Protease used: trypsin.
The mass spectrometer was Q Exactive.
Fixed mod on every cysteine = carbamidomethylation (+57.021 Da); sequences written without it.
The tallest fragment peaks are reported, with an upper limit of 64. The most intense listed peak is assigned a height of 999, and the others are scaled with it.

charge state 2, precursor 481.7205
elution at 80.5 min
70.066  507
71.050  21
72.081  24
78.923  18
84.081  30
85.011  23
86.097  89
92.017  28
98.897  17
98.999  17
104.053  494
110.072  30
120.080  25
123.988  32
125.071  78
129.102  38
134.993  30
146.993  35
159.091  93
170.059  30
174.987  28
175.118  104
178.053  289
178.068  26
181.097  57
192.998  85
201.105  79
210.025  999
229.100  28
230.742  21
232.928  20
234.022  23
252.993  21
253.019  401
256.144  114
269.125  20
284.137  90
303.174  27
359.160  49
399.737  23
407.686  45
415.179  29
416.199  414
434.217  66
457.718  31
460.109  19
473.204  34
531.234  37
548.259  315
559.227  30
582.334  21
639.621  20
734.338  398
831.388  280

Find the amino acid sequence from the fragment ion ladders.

The precursor, m/z 481.7205 with charge state 2+, has neutral mass 961.426 Da.

y ladder, read from the C-terminal end, beginning with water plus a proton (19.018):
y1 175.118: +156.100 = R
y2 303.174: +128.056 = Q
y3 434.217: +131.043 = M
y4 548.259: +114.042 = N
y5 734.338: +186.079 = W
y6 831.388: +97.050 = P
From the final y ion to the full peptide (MH+): 131.05 = M

Starting from a proton (1.007), the b series reads from the N-terminus:
b2 229.100: +228.093 = possibly D + L/I, or E + V, or M + P, or N + N
b3 415.179: +186.079 = W

The assignment is MPWNMQR, and calculation gives its mass as 961.426 Da.

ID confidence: 99%
Peak labels:
70.07,immonium P
104.05,immonium M
416.20,y6++
734.34,y5+
548.26,y4+
831.39,y6+
256.14,PW-CO internal
175.12,y1+
159.09,immonium W
284.14,PW internal
201.11,a2+
434.22,y3+
359.16,y5-NH3++
407.69,y6-NH3++
531.23,y4-NH3+
473.20,precursor-NH3++
415.18,b3+
229.10,b2+
303.17,y2+